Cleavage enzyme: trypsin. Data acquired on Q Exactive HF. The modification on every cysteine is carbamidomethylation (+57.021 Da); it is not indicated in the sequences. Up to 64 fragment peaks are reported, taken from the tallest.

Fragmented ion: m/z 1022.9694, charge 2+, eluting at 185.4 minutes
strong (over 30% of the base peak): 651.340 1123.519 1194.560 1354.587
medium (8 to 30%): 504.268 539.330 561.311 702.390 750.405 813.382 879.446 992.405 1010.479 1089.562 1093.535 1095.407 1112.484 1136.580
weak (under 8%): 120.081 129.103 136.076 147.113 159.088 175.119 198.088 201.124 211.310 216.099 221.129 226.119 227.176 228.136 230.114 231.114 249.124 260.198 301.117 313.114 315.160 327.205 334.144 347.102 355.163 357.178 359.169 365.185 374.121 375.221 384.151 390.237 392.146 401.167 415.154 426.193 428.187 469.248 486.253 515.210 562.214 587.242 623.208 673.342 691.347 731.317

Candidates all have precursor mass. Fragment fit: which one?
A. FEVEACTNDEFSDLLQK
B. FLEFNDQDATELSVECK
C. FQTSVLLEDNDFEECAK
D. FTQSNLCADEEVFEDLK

D.

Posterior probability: 99%
Fragment ions:
  147.11 y1 +K
  260.20 y2 +L
  375.22 y3 +D
  504.27 y4 +E
  651.34 y5 +F
  750.41 y6 +V
  879.45 y7 +E
  1123.52 y9 +DE
  1194.56 y10 +A
  1354.59 y11 +C
  249.12 b2 +FT
  691.35 b6
  129.10 y1-H2O
  486.25 y4-H2O
  231.11 b2-H2O
  359.17 b3-H2O
  221.13 a2
  198.09 internal-QS-H2O
  216.10 internal-QS
  228.14 internal-NL
  230.11 internal-TQ
  347.10 internal-CAD
  374.12 internal-DEE
  392.15 internal-FED
  120.08 imm F